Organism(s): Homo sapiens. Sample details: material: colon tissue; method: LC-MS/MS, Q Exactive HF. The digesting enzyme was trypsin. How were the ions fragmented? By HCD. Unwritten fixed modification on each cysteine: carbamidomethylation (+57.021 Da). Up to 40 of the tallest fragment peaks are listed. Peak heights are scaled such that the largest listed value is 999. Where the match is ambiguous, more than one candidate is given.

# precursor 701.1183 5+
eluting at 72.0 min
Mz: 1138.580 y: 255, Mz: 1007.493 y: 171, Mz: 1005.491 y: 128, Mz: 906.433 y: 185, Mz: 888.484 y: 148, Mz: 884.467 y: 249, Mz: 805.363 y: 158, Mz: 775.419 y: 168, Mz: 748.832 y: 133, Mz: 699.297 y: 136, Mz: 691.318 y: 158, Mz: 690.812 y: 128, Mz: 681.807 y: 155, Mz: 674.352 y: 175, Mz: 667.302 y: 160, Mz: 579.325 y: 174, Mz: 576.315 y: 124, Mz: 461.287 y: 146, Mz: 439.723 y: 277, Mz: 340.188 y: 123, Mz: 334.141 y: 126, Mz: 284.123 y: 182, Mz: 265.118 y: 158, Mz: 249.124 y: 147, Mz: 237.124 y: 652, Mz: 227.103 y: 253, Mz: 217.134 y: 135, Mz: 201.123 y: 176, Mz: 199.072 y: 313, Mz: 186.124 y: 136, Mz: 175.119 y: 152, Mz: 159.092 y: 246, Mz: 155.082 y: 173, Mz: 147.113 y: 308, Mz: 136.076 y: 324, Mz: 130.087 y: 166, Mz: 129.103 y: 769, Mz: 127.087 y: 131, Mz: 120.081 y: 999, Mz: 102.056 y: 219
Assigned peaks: 147.113: y(1), 461.287: y(3), 576.315: y(4), 1007.493: y(8), 699.297: y(11) 2+, 748.832: y(12) 2+, 667.302: b(12) 2+, 805.363: b(14) 2+, 129.103: y(1)-H2O, 130.087: y(1)-NH3, 284.123: int ADP, 334.141: int FEG, 340.188: int PEI, 102.056: immonium E, 120.081: immonium F, 159.092: immonium W
Top candidate: MKSEPDKADPFSFEGPEIVDCDGCTIDWKK (0.90)
Modified residues: only the fixed ones | Theoretical neutral mass: 3500.5574 Da | Precursor error: -0.7 ppm | Share of listed intensity explained: 46% | Backbone bonds with an ion: 8 of 29 | Observed mass: 3500.555 Da | Order not shown by the fragments: M1-S12, F13-E14, G15-I18, D20-D22, G23-I26, W28-K29